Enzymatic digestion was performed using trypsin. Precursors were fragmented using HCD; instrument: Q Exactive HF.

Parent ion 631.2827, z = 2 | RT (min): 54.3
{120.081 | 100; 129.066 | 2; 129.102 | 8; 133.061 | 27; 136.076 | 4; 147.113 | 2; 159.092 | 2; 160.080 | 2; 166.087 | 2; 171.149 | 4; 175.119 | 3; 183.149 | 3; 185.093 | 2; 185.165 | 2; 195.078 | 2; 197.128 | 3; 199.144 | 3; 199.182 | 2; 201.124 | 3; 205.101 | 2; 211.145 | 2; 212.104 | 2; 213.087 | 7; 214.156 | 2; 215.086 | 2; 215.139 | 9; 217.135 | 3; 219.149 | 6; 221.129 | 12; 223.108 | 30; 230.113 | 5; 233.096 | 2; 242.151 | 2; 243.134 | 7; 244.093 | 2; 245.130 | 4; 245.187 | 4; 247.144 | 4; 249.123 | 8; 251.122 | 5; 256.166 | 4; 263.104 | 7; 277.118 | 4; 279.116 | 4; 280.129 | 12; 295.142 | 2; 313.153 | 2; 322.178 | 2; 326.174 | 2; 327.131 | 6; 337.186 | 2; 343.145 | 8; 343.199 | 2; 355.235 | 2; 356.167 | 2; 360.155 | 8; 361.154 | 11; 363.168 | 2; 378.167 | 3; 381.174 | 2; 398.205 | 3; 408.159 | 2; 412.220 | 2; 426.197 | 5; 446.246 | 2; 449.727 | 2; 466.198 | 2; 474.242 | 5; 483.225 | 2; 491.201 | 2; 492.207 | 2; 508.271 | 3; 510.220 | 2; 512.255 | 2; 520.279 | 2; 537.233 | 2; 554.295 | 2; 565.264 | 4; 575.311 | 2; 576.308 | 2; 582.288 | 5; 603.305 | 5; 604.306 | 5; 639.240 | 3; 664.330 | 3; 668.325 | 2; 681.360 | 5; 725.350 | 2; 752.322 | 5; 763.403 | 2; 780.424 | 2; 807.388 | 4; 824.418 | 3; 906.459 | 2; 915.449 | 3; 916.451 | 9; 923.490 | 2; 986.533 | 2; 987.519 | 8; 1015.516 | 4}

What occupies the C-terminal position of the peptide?
Asparagine, N.

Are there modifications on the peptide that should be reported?
Nope.

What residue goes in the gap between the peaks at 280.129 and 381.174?
Measured gap 101.045 versus residue mass 101.048: a match to threonine (T).

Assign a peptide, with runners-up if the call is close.
MTQIMFETFN
Estimated confidence: confident

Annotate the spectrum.
120.081 (F immonium) | 133.061 (y1) | 205.101 (a2) | 215.086 (b2-H2O) | 233.096 (b2) | 263.104 (y2-NH3) | 280.129 (y2) | 343.145 (b3-H2O) | 343.199 (TQI internal) | 360.155 (FET-H2O internal) | 361.154 (b3) | 363.168 (y3-H2O) | 378.167 (FET internal) | 381.174 (y3) | 408.159 (MFE internal) | 446.246 (a4) | 474.242 (b4) | 492.207 (y4-H2O) | 510.220 (y4)